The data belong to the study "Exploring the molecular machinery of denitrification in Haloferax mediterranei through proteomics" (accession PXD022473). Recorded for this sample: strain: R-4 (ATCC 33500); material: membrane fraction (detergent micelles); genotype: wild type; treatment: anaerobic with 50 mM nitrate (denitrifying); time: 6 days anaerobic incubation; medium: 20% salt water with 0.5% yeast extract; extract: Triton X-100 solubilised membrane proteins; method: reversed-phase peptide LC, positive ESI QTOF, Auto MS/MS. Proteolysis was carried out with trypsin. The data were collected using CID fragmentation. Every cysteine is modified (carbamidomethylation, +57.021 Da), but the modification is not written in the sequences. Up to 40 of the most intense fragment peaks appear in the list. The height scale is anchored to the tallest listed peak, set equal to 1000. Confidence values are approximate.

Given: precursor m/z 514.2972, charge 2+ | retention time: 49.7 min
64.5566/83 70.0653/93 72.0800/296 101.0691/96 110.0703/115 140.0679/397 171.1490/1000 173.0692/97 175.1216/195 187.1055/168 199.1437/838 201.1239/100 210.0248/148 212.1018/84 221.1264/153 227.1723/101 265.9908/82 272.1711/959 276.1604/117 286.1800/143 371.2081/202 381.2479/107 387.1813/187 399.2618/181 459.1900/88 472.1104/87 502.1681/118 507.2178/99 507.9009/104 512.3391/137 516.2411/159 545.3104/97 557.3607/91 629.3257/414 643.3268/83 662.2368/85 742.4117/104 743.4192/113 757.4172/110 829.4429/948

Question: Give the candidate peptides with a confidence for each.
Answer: VVSLIEDPR - very likely

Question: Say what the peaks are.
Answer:
| m/z | ion |
|---|---|
| 171.1490 | a2 |
| 272.1711 | y2 |
| 829.4429 | y7 |
| 199.1437 | b2 |
| 629.3257 | y5 |
| 72.0800 | imm. V |
| 175.1216 | y1 |
| 399.2618 | b4 |
| 516.2411 | y4 |
| 286.1800 | b3 |
| 512.3391 | b5 |
| 381.2479 | b4-H2O |
| 742.4117 | y6 |
| 201.1239 | int. SL |
| 70.0653 | imm. P |

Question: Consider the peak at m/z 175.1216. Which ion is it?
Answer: The peak at m/z 175.1216 comes from y1, that is, the last residue (R), charge 1+.

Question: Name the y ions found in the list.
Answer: y1, y2, y4, y5, y6 and y7.